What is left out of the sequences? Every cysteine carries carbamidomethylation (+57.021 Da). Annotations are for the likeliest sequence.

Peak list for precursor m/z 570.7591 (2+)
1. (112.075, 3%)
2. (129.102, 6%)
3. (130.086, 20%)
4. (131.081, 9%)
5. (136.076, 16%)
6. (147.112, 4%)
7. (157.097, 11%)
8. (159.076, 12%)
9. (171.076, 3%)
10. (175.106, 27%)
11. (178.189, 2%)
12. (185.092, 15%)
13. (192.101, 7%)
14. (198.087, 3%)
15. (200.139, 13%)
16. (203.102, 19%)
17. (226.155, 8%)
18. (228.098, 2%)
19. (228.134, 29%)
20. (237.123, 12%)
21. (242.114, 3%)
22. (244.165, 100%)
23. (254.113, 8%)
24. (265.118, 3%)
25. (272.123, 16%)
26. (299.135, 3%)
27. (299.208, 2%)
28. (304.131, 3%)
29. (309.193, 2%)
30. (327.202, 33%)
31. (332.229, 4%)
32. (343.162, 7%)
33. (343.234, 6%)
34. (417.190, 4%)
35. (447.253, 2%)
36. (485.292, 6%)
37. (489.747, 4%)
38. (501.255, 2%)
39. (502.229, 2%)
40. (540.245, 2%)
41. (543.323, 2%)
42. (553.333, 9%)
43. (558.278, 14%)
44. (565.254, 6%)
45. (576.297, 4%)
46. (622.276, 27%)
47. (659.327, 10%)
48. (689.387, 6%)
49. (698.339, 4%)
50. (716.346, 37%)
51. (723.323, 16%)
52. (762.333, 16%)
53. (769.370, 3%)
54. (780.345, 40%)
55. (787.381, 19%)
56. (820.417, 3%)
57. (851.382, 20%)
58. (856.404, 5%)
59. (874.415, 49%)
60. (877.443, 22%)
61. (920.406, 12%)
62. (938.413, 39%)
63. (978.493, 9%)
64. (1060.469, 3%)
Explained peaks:
y4+: 565.254
y5+: 622.276
y6+: 723.323
y7+: 780.345
y8+: 851.382
y9+: 938.413
b2+: 203.102
y4-CH4SO+: 501.255
y5-CH4SO+: 558.278
y6-CH4SO+: 659.327
y7-CH4SO+: 716.346
y7-H2O+: 762.333
y8-CH4SO+: 787.381
y8-H2O++: 417.190
y9-CH4SO+: 874.415
y9-H2O+: 920.406
b2-H2O+: 185.092
b3-H2O+: 272.123
b4-H2O+: 343.162
a2+: 175.106
Possible identities:
1) TTSAGTGGM(ox)WR (confidence 99%)
Mods: oxidation on M9 | Formula: C46H73N15O17S | Calculated mass: 1139.5030 Da | Mass error: +0.6 ppm | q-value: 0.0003 | Neutral mass: 1139.504 Da

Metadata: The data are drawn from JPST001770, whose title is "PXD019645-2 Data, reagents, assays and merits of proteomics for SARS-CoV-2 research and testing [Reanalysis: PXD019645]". Enzyme: trypsin. Tandem mass spectra were obtained on Orbitrap Fusion Lumos.